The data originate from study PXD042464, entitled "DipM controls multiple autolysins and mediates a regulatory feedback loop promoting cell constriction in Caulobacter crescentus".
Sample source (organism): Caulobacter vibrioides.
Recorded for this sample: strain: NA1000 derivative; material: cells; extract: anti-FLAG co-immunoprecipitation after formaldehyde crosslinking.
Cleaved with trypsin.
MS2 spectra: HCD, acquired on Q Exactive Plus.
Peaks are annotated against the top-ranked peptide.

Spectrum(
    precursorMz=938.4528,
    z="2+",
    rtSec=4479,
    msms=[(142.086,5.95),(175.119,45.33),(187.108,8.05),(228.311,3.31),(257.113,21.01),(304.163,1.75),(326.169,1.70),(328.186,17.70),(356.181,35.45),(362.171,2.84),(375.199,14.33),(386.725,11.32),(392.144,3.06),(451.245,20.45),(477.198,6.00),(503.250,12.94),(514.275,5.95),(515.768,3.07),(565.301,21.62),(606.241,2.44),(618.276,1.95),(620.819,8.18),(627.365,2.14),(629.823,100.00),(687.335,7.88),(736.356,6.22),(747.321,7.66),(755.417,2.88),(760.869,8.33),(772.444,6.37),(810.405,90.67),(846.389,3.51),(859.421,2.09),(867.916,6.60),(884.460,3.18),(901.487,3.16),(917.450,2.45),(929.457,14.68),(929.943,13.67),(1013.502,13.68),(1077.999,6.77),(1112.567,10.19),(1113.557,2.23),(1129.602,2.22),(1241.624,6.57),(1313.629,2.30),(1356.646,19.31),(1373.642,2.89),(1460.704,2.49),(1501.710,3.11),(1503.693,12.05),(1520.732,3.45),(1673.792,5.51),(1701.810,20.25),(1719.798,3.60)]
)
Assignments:
- 175.119: y1+ +R
- 304.163: y2+ +E
- 375.199: y3+ +A
- 772.444: y6+ +QLR
- 901.487: y7+ +E
- 451.245: y7++
- 515.768: y8++ +E
- 1129.602: y9+ +V
- 565.301: y9++
- 629.823: y10++ +E
- 687.335: y11++ +D
- 1520.732: y12+ +F
- 760.869: y12++
- 810.405: y13++ +V
- 867.916: y14++ +D
- 142.086: b1+ +[+42.0106]-V
- 257.113: b2+ +D
- 356.181: b3+ +V
- 503.250: b4+ +F
- 618.276: b5+ +D
- 747.321: b6+ +E
- 846.389: b7+ +V
- 1501.710: b12+
- 1701.810: b14+ +AE
- 514.275: y4-NH3+
- 755.417: y6-NH3+
- 884.460: y7-NH3+
- 1013.502: y8-NH3+
- 1112.567: y9-NH3+
- 1241.624: y10-NH3+
- 620.819: y10-H2O++
- 1356.646: y11-NH3+
- 1503.693: y12-NH3+
- 328.186: a3+
- 1673.792: a14+
- 929.457: p-H2O++
- 929.943: p-NH3++
- 362.171: internal-DVF
- 392.144: internal-FDE
- 477.198: internal-DVFD
Call: [+42.0106]-VDVFDEVEEQLRAER [highly likely]
Calculated monoisotopic mass: 1874.9010 Da
Intensity explained: 91%
Bond coverage: 12 of 14
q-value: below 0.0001
Organism: Caulobacter vibrioides
Neutral mass: 1874.891 Da
Residues whose order the peaks leave open: Q10-R12